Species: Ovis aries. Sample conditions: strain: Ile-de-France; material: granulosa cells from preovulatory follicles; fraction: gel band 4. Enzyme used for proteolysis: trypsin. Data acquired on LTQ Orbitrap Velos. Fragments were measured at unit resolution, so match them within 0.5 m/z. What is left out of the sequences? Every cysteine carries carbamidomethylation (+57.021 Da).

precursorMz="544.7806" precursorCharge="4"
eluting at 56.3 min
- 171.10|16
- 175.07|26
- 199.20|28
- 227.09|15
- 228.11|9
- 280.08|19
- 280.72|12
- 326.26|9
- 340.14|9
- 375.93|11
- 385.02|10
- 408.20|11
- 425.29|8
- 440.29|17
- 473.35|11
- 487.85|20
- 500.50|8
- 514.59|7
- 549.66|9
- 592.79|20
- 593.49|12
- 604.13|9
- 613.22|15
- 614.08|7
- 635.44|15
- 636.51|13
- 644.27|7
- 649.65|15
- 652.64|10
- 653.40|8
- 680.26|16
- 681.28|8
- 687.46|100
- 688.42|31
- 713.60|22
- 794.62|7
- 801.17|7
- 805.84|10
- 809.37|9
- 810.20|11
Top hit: VQELQDKLSPLAQELRDR with a calcium ion in place of two protons (+37.947 Da); the site is not settled (confidence 90%)
Measured neutral mass: 2175.093 Da
Ions assigned: 687.46 is y17-H2O+++ or y17-NH3+++, 175.07 is y1, 713.60 is y12++, 592.79 is y10++, 440.29 is b7++, 649.65 is y11++, 809.37 is b14++, 549.66 is y9++, 514.59 is y13+++